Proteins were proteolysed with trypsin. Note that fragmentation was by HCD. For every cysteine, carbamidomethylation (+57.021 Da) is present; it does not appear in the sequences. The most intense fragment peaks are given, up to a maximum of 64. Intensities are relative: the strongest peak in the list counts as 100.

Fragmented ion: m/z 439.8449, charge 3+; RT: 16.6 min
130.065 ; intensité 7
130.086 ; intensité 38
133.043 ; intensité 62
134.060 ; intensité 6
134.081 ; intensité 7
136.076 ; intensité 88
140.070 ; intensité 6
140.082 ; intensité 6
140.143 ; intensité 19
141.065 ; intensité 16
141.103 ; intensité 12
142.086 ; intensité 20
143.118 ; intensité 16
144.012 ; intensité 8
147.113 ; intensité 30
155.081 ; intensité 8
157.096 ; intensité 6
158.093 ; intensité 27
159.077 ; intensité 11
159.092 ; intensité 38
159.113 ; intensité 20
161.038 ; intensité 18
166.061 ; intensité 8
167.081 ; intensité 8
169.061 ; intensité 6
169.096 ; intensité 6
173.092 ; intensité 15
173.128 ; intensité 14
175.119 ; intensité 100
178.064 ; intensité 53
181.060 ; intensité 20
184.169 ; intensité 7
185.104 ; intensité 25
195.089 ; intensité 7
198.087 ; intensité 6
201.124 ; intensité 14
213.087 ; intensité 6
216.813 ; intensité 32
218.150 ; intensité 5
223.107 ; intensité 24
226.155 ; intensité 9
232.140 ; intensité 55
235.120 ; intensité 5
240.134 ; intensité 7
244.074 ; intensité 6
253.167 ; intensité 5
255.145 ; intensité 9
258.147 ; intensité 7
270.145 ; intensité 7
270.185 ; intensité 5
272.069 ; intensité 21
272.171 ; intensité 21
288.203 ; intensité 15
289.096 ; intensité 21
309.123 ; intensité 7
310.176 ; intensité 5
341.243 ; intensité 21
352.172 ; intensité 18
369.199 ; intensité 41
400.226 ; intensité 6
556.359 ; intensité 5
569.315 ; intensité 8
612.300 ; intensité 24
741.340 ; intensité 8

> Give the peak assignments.
175.119,y1 +R
232.140,y2 +G
369.199,y3 +H
185.104,y3^2+
612.300,y5 +GW
741.340,y6 +E
289.096,b2 +CQ
158.093,y1-NH3
352.172,y3-NH3
272.069,b2-NH3
133.043,a1
159.092,imm. W

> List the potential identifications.
CQCQEGWHGR
Chance of being right: 99%
Runners-up: n/a

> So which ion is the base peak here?
m/z 175.119 = y1; the last residue (R), charge 1+.